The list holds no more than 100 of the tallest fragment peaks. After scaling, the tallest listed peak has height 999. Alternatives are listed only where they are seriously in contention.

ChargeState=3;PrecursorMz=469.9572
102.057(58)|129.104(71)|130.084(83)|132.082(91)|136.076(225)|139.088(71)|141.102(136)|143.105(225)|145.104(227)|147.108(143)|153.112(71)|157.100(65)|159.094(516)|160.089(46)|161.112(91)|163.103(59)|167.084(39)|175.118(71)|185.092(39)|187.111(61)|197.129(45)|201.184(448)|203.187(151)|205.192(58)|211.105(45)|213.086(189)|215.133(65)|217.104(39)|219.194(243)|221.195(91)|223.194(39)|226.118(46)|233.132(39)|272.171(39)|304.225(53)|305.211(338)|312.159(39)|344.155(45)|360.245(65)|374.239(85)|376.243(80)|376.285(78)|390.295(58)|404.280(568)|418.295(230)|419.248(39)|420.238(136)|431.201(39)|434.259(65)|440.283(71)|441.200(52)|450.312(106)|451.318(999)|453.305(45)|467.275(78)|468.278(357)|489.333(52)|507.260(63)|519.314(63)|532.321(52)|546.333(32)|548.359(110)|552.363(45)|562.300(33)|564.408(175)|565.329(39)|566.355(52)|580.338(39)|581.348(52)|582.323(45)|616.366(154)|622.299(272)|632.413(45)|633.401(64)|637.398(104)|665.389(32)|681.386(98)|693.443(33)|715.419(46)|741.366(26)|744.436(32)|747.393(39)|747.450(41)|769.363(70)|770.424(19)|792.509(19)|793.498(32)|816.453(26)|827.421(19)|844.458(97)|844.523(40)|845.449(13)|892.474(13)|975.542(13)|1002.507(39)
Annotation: 451.318 is y1 +K(itraq8) | 564.408 is y2 +L | 693.443 is y3 +E | 792.509 is y4 +V | 404.280 is b1 +(itraq8)-V | 616.366 is b3 +PD | 715.419 is b4 +V | 844.458 is b5 +E | 376.285 is a1 | 441.200 is internal-PDVE | 305.211 is whole tag
Best hit: (itraq8)-VPDVELK(itraq8) (45%); or (itraq8)-VPDVEIK(itraq8) (45%)
These differ only by I and L, which have the same mass.

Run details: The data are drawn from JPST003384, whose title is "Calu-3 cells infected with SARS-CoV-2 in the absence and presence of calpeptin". Source organism: Homo sapiens. Sample conditions: strain: Calu-3; material: cells. Proteins were digested with trypsin. Acquisition instrument: TripleTOF 5600.